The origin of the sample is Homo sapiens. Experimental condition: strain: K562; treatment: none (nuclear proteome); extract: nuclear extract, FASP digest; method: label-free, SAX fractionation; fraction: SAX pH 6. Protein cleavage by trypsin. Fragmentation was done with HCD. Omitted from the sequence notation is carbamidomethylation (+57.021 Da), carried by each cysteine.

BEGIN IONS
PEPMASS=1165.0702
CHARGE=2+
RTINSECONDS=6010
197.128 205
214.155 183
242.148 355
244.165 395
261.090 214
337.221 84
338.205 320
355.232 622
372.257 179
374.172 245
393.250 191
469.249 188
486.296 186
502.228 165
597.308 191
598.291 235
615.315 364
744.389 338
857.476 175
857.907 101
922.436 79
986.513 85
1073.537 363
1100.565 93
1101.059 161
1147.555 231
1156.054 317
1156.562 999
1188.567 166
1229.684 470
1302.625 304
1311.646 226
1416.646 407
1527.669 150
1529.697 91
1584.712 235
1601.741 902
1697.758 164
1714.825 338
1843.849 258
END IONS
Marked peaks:
- 244.165: y2
- 372.257: y3
- 486.296: y4
- 744.389: y6
- 857.476: y7
- 986.513: y8
- 1073.537: y9
- 1188.567: y10
- 1302.625: y11
- 1416.646: y12
- 1601.741: y14
- 857.907: y15^2
- 922.436: y16^2
- 1101.059: y19^2
- 242.148: b2
- 355.232: b3
- 615.315: b5
- 1714.825: b15
- 1843.849: b16
- 1527.669: y13-NH3
- 1584.712: y14-NH3
- 337.221: b3-H2O
- 338.205: b3-NH3
- 469.249: b4-NH3
- 597.308: b5-H2O
- 598.291: b5-NH3
- 1697.758: b15-NH3
- 214.155: a2
- 1156.054: precursor-H2O^2
- 1156.562: precursor-NH3^2
- 261.090: internal-ME
- 374.172: internal-LME
Peptide: QLLMELGQNNDSEIEENKPK
How sure: 0.99
Alternatives: none close
Modifications: none; Theoretical neutral mass: 2328.1267 Da; Precursor mass error: -0.4 ppm; Matched intensity: 85%; From protein: Inositol hexakisphosphate and diphosphoinositol-pentakisphosphate kinase 2 (PPIP5K2, O43314); Location: 439-458; Species: Homo sapiens; Precursor neutral mass: 2328.126 Da